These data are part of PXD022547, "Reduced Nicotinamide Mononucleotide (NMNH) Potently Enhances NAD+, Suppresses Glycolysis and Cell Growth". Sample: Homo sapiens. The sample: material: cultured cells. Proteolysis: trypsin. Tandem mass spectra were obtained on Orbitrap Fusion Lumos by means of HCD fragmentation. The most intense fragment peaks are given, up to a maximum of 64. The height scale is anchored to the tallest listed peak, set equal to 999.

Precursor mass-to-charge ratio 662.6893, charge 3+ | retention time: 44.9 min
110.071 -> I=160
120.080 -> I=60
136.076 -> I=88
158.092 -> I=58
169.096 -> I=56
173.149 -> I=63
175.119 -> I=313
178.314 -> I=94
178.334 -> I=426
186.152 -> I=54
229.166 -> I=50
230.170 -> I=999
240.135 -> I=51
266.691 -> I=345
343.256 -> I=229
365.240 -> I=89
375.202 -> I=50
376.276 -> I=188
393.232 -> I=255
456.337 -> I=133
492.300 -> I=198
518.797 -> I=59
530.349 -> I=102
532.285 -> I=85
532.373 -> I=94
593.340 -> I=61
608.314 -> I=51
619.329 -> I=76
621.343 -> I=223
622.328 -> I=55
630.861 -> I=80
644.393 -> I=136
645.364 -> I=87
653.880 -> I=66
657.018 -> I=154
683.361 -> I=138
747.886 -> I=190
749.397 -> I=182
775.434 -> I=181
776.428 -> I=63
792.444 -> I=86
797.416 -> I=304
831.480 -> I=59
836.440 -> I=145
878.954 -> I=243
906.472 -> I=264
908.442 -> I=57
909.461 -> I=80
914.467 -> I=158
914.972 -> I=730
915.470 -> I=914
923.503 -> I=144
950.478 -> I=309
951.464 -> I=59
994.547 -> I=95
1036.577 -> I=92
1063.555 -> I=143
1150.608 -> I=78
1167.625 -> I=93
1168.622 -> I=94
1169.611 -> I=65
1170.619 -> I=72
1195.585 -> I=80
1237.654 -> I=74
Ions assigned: 175.119 y1 +R, 532.373 y2 +K[TMT6plex], 266.691 y2^2, 792.444 y4 +ME, 923.503 y5 +M, 1036.577 y6 +L, 518.797 y6^2, 1150.608 y7 +N, 1237.654 y8 +S, 619.329 y8^2, 683.361 y9^2 +Q, 747.886 y10^2 +E, 797.416 y11^2 +V, 393.232 b1 +[TMT6plex]-Y, 492.300 b2 +V, 621.343 b3 +E, 749.397 b4 +Q, 836.440 b5 +S, 950.478 b6 +N, 1063.555 b7 +L, 906.472 b11^2, 158.092 y1-NH3, 644.393 y3-NH3, 775.434 y4-NH3, 365.240 a1, 593.340 a3, 657.018 precursor-NH3^3, 136.076 immonium Y, 230.170 cleaved tag
Best candidate: [TMT6plex]-YVEQSNLMMEK[TMT6plex]R [very strong]
Mods: a TMT 6/10/11-plex tag on the N-terminus and a TMT 6/10/11-plex tag on K11; Monoisotopic mass: 1985.0480 Da; Matched intensity: 52%; Bonds covered: 10 of 11; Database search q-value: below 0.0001; From protein: FK506-binding protein 15 (FKBP15, Q5T1M5); Location: 605-616; Order taken from the database: M9-E10